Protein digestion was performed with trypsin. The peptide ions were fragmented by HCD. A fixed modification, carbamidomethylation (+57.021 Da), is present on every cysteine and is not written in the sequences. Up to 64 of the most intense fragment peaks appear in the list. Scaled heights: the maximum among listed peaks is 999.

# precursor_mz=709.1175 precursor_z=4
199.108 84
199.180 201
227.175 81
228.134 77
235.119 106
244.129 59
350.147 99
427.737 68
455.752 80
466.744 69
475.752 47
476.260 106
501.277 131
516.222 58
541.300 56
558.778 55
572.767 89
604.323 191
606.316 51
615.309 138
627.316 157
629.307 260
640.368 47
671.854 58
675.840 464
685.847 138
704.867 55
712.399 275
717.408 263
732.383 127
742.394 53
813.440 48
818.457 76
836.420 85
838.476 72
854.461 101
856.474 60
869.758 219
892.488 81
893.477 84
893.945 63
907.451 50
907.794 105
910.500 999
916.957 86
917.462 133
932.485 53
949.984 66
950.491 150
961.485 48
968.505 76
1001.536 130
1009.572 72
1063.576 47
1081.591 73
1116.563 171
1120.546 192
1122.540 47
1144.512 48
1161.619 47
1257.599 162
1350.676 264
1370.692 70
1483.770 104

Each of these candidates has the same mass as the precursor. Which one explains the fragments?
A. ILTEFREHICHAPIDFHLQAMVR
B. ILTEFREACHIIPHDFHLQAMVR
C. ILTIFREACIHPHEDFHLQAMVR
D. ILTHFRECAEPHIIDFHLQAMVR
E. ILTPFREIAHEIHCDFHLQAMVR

Chosen: B (ILTEFREACHIIPHDFHLQAMVR).

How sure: 99%
Identified fragments:
y11++ 675.840
y11 1350.676
y6 717.408
b10++ 629.307
y21+++ 869.758
a2 199.180
b9 1120.546
y9 1116.563
b10 1257.599
y10++ 627.316
b11++ 685.847
b15++ 13C 917.462
y8++ 501.277
y8 1001.536
y12++ 732.383
int PH 235.119
y4 476.260
b12 1483.770
y7 854.461
int PHD 350.147
b15++ 916.957
b2 227.175
b11 1370.692
y7++ 427.737
y9++ 558.778
prec-NH3++++ 704.867
b12++ 742.394
y22+++ 907.451